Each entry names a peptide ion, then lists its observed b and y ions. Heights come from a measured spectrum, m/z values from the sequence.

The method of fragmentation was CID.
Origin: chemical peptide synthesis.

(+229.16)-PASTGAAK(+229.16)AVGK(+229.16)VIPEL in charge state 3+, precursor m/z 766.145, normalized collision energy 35
358.1973	15	y_3
398.2601	5	b_2
571.8503	20	b_8^2
586.3398	5	b_4
607.3689	25	b_9^2
643.3613	10	b_5
656.9031	25	b_10^2
685.4138	10	b_11^2
714.3984	15	b_6
785.4355	15	b_7
792.0184	5	y_11^2
856.0477	30	y_13^2
864.0428	20	b_12^2
906.5716	5	y_14^2
913.5770	60	b_13^2
950.0876	10	y_15^2
970.1190	100	b_14^2
984.6291	20	y_7
985.6061	15	y_16^2
1083.6975	10	y_8
1154.7346	10	y_9

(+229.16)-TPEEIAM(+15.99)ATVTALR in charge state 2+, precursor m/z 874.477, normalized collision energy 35
331.2179	75	b_1
557.3132	25	b_3
596.3237	25	y_11^2
686.3558	50	b_4
799.4399	75	b_5
1191.6401	25	y_11
1417.7356	100	y_13

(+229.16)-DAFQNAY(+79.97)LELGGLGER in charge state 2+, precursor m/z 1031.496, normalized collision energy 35
304.1616	2	y_2
345.1971	66	b_1
361.1830	15	y_3
415.7220	4	y_8^2
416.2343	36	b_2
472.2640	2	y_9^2
474.2671	11	y_4
531.2885	21	y_5
563.3027	46	b_3
588.3100	61	y_6
593.7788	1	y_10^2
629.2974	2	y_11^2
686.3188	4	y_12^2
691.3613	56	b_4
701.3940	100	y_7
750.3481	1	y_13^2
805.4042	62	b_5
823.8823	5	y_14^2
830.4366	36	y_8
859.4009	13	y_15^2
876.4413	48	b_6
943.5208	51	y_9
1119.4709	42	b_7
1186.5504	40	y_10
1232.5551	29	b_8
1257.5875	53	y_11
1361.5977	80	b_9
1371.6304	54	y_12
1474.6816	43	b_10
1499.6890	3	y_13
1531.7031	18	b_11
1588.7246	14	b_12
1646.7574	31	y_14
1701.8087	20	b_13
1717.7946	64	y_15
1758.8301	5	b_14
1887.8727	23	b_15

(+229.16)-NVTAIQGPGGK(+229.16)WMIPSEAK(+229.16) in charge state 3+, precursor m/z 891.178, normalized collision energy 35
344.2131	10	b_1
376.2757	14	y_1
443.2816	10	b_2
447.3128	14	y_2
544.3292	11	b_3
576.3555	5	y_3
595.8257	1	y_8^2
615.3663	19	b_4
663.3875	12	y_4
728.4504	26	b_5
741.4457	31	b_11^2
760.4402	100	y_5
774.4547	6	y_9^2
802.9654	8	y_10^2
831.4761	8	y_11^2
834.4853	37	b_12^2
856.5090	28	b_6
873.5243	31	y_6
880.0025	11	y_12^2
900.0056	31	b_13^2
908.5132	25	y_13^2
913.5305	11	b_7
956.5476	83	b_14^2
972.5425	18	y_14^2
1004.5648	13	y_7
1010.5832	2	b_8
1029.0845	10	y_15^2
1048.5900	3	b_16^2
1064.6031	8	y_16^2
1067.6046	2	b_9
1113.1113	15	b_17^2
1115.1270	24	y_17^2
1124.6261	2	b_10
1148.6299	6	b_18^2
1164.6611	9	y_18^2
1190.6440	12	y_8
1604.9235	2	y_10
1661.9449	1	y_11
1912.0879	2	b_14

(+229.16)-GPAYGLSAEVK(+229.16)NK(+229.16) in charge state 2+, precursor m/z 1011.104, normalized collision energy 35
287.1917	4	b_1
376.2757	14	y_1
384.2444	4	b_2
455.2816	26	b_3
490.3187	19	y_2
573.8660	4	y_6^2
617.3820	11	y_7^2
618.3448	45	b_4
673.9240	4	y_8^2
675.3663	41	b_5
702.4348	10	y_9^2
766.4479	27	b_11^2
783.9664	16	y_10^2
788.4504	38	b_6
819.4850	3	y_11^2
823.4693	42	b_12^2
847.5765	64	y_3
868.0114	91	y_12^2
875.4824	35	b_7
946.6450	84	y_4
1075.6876	100	y_5
1146.7247	39	y_6
1174.6306	32	b_10
1233.7567	71	y_7
1346.8408	20	y_8
1403.8622	74	y_9
1531.8884	16	b_11
1566.9255	22	y_10
1637.9626	5	y_11
1645.9314	14	b_12
1735.0154	15	y_12